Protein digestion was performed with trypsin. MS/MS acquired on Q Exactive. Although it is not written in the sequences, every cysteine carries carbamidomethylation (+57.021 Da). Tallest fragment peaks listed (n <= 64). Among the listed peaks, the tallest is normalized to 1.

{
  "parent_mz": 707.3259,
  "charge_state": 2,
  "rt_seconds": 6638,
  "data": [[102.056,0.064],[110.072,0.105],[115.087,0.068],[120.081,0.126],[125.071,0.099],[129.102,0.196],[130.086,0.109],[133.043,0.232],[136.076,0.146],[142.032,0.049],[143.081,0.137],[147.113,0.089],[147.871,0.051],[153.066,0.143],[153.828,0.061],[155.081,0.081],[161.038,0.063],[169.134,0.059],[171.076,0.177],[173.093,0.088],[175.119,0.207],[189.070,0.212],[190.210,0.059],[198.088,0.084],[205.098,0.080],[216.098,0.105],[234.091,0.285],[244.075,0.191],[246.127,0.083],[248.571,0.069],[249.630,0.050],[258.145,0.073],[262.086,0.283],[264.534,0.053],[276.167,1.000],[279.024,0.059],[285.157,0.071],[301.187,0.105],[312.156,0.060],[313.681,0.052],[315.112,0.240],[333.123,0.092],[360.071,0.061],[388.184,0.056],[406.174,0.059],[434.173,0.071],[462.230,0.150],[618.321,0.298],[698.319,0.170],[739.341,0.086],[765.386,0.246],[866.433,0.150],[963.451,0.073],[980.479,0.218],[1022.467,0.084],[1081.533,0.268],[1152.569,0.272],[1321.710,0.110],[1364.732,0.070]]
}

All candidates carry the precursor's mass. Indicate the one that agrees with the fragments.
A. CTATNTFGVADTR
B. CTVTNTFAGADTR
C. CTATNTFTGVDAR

Candidate A. Matched b and y ions stand at 12 for A, 5 for B and 10 for C.

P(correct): 99%
Assigned peaks: y1 +R (175.119), y2 +T (276.167), y4 +AD (462.230), y6 +GV (618.321), y7 +F (765.386), y8 +T (866.433), y9 +N (980.479), y10 +T (1081.533), y11 +A (1152.569), b2 +CT (262.086), b3 +A (333.123), b4 +T (434.173), y9-NH3 (963.451), b2-H2O (244.075), b3-H2O (315.112), a1 (133.043), a2 (234.091), a4 (406.174), precursor-H2O^2 (698.319), internal TA-H2O (155.081), internal TA (173.093), internal TN-H2O (198.088), internal FG (205.098), internal TN (216.098), internal TATN (388.184), imm(F) (120.081)